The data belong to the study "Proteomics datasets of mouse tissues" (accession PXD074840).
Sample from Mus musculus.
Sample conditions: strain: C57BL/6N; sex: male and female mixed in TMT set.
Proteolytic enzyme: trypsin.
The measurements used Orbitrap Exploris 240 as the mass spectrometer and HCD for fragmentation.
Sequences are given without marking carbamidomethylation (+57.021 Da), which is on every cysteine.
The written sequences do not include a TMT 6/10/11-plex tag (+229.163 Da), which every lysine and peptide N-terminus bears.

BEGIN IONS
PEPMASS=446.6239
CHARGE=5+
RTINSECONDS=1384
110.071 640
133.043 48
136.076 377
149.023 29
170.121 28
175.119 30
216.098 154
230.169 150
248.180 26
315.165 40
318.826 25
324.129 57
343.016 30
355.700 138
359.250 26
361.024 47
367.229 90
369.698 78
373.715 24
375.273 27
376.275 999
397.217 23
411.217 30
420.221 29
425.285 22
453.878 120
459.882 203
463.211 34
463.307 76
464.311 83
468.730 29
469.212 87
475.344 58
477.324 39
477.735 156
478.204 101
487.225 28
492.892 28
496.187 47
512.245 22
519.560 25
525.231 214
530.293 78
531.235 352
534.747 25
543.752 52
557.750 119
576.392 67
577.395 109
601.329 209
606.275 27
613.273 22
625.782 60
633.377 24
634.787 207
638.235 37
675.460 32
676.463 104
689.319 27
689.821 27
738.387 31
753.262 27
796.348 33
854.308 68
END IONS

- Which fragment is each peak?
  376.275 is y1 +K | 475.344 is y2 +V | 367.229 is b1 +H | 530.293 is b2 +Y | 601.329 is b3 +A | 738.387 is b4 +H | 369.698 is b4²⁺ | 420.221 is b5²⁺ +T | 477.735 is b6²⁺ +D | 318.826 is b6³⁺ | 557.750 is b7²⁺ +C | 606.275 is b8²⁺ +P | 634.787 is b9²⁺ +G | 469.212 is b10³⁺ +H | 492.892 is b11³⁺ +A | 796.348 is b12²⁺ +D | 531.235 is b12³⁺ | 359.250 is y1-NH3 | 411.217 is b5-H2O²⁺ | 468.730 is b6-H2O²⁺ | 625.782 is b9-H2O²⁺ | 324.129 is internal-HAD | 478.204 is internal-PGHAD | 110.071 is immonium H | 133.043 is immonium C(cam) | 136.076 is immonium Y | 230.169 is tag ion

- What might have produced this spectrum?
  HYAHTDCPGHADYVK
Match confidence: confident

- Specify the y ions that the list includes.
  y1 and y2.

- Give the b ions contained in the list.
  b1, b2, b3, b4, b5, b6, b7, b8, b9, b10, b11 and b12.

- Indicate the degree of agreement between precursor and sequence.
  Expected m/z 446.6240; deviation -0.3 ppm.

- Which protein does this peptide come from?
  Elongation factor Tu, mitochondrial (Tufm, Q8BFR5), residues 121 to 135.